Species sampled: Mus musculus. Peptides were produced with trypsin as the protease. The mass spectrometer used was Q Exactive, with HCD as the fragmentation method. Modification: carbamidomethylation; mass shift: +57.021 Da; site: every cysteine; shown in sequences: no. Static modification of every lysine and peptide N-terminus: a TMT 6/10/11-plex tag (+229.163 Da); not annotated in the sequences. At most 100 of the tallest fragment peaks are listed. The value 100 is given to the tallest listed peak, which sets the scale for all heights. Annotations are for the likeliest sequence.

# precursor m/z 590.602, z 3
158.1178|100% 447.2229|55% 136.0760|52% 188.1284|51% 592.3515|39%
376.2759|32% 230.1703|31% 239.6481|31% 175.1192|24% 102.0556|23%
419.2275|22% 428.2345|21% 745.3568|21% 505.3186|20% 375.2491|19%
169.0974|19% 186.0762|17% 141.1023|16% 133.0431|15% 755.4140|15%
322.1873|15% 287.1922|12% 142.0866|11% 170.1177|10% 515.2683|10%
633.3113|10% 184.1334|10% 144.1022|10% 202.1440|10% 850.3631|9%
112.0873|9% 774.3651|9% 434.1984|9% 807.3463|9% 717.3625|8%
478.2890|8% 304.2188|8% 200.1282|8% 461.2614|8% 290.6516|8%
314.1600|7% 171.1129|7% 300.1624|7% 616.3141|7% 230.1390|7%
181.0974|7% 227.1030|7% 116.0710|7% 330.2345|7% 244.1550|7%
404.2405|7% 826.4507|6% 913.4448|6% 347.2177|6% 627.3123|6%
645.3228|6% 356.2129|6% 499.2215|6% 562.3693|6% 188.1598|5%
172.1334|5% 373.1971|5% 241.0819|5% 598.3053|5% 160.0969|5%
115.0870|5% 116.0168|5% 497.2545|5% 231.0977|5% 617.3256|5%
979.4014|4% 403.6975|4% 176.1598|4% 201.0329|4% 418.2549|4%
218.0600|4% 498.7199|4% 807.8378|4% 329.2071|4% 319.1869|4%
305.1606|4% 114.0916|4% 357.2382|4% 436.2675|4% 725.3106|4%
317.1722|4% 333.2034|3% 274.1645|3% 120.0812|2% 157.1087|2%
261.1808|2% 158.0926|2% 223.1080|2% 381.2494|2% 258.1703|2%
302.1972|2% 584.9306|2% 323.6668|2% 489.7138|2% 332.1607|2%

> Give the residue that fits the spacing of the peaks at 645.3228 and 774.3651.
The separation is 129.0423, consistent with glutamate (E) at residue mass 129.0426.

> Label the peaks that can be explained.
102.0556 (immonium E), 112.0873 (immonium R-NH3), 120.0812 (immonium F), 133.0431 (immonium C(cam)), 157.1087 (y1-H2O), 158.0926 (y1-NH3), 175.1192 (y1), 230.1703 (cleaved tag), 239.6481 (y3²⁺), 287.1922 (b1), 305.1606 (y2-NH3), 322.1873 (y2), 419.2275 (a2), 434.1984 (y7²⁺), 447.2229 (b2), 461.2614 (y3-NH3), 478.2890 (y3), 489.7138 (y8-H2O²⁺), 498.7199 (y8²⁺), 584.9306 (parent-NH3³⁺), 617.3256 (a4), 627.3123 (b4-H2O), 633.3113 (y5-NH3), 645.3228 (b4), 774.3651 (b5), 850.3631 (y7-NH3), 979.4014 (y8-NH3)

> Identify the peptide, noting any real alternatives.
  GCPTEEGCGDRFR (confidence 0.99)

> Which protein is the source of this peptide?
Complement component C7 (C7, D3YXF5), residues 78 to 90.

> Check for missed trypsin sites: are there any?
Missed sites: 1, after R11.

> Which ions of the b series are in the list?
b1, b2, b4 and b5.

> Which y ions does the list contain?
y1, y2, y3, y7 and y8.